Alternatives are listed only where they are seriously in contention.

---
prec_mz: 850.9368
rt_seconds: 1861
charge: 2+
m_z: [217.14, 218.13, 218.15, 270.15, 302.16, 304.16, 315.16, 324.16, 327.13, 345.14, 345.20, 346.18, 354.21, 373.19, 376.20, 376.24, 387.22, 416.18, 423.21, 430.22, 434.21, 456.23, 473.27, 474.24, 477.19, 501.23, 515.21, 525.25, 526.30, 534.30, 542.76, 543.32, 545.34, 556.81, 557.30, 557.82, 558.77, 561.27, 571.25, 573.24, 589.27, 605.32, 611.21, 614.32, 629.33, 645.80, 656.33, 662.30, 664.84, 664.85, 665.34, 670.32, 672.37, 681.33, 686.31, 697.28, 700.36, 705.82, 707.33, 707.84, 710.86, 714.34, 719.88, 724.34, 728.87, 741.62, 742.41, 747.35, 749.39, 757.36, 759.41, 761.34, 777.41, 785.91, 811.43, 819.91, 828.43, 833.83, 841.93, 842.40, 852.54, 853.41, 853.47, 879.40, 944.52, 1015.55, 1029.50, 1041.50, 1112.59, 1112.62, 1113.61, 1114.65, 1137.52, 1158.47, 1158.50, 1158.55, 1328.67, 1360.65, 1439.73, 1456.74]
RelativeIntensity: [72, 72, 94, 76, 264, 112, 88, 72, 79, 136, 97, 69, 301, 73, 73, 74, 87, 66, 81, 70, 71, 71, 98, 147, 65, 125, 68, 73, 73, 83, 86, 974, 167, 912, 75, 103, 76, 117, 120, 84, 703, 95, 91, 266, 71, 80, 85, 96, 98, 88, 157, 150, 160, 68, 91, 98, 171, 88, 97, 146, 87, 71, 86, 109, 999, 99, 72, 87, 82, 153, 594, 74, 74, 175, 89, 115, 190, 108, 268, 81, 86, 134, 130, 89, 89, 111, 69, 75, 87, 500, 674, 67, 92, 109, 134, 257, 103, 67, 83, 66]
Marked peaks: 543.32 (y5), 672.37 (y6), 759.41 (y7), 944.52 (y8), 1015.55 (y9), 1112.62 (y10), 556.81 (y10^2), 614.32 (y11^2), 1328.67 (y12), 664.85 (y12^2), 700.36 (y13^2), 1456.74 (y14), 728.87 (y14^2), 302.16 (b3), 373.19 (b4), 474.24 (b5), 589.27 (b6), 686.31 (b7), 757.36 (b8), 1029.50 (b10), 1158.55 (b11), 707.33 (b14^2), 526.30 (y5-17), 605.32 (y11-18^2), 656.33 (y12-17^2), 1439.73 (y14-17), 456.23 (b5-18), 571.25 (b6-18), 217.14 (a2), 345.20 (a4), 561.27 (a6), 841.93 (parent-18^2), 345.14 (internal-GATD), 354.21 (internal-PAK[+57.0215]), 707.84 (b14^2 13C)
Likeliest peptide: MLGATDPAK[+57.0215]SEPGTIR 90%
Calculated mass: 1699.8563 Da | Matched intensity: 56% | Bonds covered: 11 of 15 | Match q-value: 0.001 | Precursor neutral mass: 1699.859 Da | Stretches of unproven order: M1-L2, P12-T14, I15-R16

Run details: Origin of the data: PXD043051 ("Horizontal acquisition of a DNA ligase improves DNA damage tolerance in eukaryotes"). Sample source (organism): Adineta vaga. The sample: material: whole animal soluble protein extract. Peptides were produced with trypsin as the protease. Mass spectrometer used: timsTOF Pro.